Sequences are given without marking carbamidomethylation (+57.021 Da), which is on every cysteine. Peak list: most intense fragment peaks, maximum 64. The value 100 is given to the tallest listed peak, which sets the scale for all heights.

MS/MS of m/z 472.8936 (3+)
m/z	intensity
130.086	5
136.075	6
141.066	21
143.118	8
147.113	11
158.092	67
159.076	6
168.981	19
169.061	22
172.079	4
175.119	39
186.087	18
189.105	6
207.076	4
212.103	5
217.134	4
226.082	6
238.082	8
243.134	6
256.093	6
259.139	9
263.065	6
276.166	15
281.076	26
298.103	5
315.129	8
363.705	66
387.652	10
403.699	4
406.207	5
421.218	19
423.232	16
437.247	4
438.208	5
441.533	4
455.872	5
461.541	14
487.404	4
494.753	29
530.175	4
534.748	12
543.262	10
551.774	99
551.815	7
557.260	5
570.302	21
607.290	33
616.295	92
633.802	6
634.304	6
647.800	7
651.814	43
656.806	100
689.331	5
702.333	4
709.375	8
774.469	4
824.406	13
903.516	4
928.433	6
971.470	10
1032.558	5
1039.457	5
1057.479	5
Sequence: NAENFDRFFTR
Conf.: near certain
Other possibilities: none found
Theoretical neutral mass: 1415.6582 Da | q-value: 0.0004 | Source protein: Isoform Beta-II of Protein kinase C beta type (Prkcb, P68404-2) | Species: Mus musculus | Residues the ladder does not order: none
Assigned peaks: 158.092 = a(2) | 169.061 = b(2)-NH3 | 175.119 = y(1) | 186.087 = b(2) | 259.139 = y(2)-NH3 | 276.166 = y(2) | 298.103 = b(3)-NH3 | 315.129 = b(3) | 363.705 = y(5)(2+) | 406.207 = y(3)-NH3 | 421.218 = y(6)(2+) | 423.232 = y(3) | 494.753 = y(7)(2+) | 543.262 = y(8)-NH3(2+) | 551.774 = y(8)(2+) | 570.302 = y(4) | 607.290 = y(9)-H2O(2+) | 616.295 = y(9)(2+) | 651.814 = y(10)(2+) | 709.375 = y(5)-NH3 | 824.406 = y(6)-NH3 | 971.470 = y(7)-NH3

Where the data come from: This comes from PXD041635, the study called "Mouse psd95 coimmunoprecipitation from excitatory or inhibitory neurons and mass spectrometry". organism=Mus musculus. Conditions of this sample: genotype: PSD95-GFP knock-in, Cre in vGAT inhibitory neurons; neuron type: inhibitory; extract: GFP nanobody pull-down of PSD95 complexes. Digestion: trypsin. Mass spectrometer: LTQ. Fragmentation method: HCD.